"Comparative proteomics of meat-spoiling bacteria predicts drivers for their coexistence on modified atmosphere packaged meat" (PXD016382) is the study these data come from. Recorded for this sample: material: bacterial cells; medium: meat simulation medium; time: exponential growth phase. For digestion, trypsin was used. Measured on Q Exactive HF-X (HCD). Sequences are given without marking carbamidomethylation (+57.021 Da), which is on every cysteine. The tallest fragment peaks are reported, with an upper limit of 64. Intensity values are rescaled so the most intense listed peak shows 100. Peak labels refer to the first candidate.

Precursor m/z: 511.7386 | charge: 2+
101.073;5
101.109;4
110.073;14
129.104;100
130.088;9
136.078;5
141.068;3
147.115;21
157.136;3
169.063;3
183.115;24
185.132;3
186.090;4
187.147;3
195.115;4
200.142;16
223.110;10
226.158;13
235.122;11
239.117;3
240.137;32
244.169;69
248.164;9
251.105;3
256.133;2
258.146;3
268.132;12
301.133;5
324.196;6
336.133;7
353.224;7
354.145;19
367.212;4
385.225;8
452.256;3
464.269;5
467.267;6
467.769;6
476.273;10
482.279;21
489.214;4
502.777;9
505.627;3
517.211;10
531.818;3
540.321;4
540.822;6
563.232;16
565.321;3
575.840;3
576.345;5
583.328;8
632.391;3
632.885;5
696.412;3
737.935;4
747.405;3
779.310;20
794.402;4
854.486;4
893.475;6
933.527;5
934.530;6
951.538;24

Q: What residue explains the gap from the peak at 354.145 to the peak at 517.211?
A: gap=163.066; residue=tyrosine (Y); residue mass=163.063

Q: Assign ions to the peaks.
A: imm. K (101.11) | imm. H (110.07) | y1-H2O (129.10) | y1-NH3 (130.09) | imm. Y (136.08) | y1 (147.12) | y2-H2O (226.16) | y2 (244.17) | b3-H2O (336.13) | b3 (354.15) | a4 (489.21) | b4 (517.21) | internal-HYFD (563.23) | b6 (779.31)

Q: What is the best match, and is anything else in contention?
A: SEHYFDPK (very strong)
Apparently also in the isolation window: GQVIAKPGSITPHTK [z=3] - b2 (186.09) | y2 (248.16) | y3 (385.23) | y4 (482.28) | y5 (583.33) | y6 (696.41)